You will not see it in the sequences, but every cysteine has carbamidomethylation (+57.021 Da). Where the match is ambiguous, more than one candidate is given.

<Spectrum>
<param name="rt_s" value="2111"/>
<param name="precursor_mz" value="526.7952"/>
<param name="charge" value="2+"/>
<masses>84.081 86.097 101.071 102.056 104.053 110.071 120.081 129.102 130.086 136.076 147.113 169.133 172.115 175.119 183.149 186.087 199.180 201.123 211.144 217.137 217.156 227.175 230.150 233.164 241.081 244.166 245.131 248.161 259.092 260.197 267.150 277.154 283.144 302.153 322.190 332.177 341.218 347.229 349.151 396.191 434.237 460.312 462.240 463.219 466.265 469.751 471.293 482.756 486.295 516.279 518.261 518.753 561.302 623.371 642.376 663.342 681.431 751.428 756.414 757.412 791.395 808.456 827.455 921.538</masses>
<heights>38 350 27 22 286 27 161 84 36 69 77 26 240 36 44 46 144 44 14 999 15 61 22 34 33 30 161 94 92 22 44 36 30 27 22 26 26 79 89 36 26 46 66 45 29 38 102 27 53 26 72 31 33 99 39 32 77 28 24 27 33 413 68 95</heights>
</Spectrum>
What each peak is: 84.081 is imm K-NH3; 86.097 is imm L/I; 101.071 is imm Q; 104.053 is imm M; 129.102 is y1-H2O; 130.086 is y1-NH3; 136.076 is imm Y; 147.113 is y1; 186.087 is int GQ; 201.123 is int VT; 217.137 is a2; 230.150 is y2-H2O; 245.131 is b2; 248.161 is y2; 277.154 is int YL; 302.153 is b3; 347.229 is y3; 349.151 is int GQY; 460.312 is y4; 623.371 is y5; 751.428 is y6; 808.456 is y7; 921.538 is y8
Possible sequences: {"MLGQYLVTK": "99%"}
Formula: C48H81N11O13S | Monoisotopic mass: 1051.5736 Da | Precursor mass error: +2.1 ppm | Matched intensity: 61% | Cleavages seen: 8 of 8 | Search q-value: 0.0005 | Protein: Succinate--CoA ligase [ADP-forming] subunit beta, mitochondrial (PSYICH_LOCUS8601, A0A9P0CZ46) | Organism: Psylliodes chrysocephalus | Neutral mass: 1051.576 Da | Order not fixed by the main ion series: none

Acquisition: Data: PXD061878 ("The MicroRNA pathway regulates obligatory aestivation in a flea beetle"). Material from Psylliodes chrysocephalus was analysed. Recorded for this sample: material: whole body, adult females (pool of 4). The digest was prepared with trypsin. Note that the data were acquired on Q Exactive with HCD fragmentation.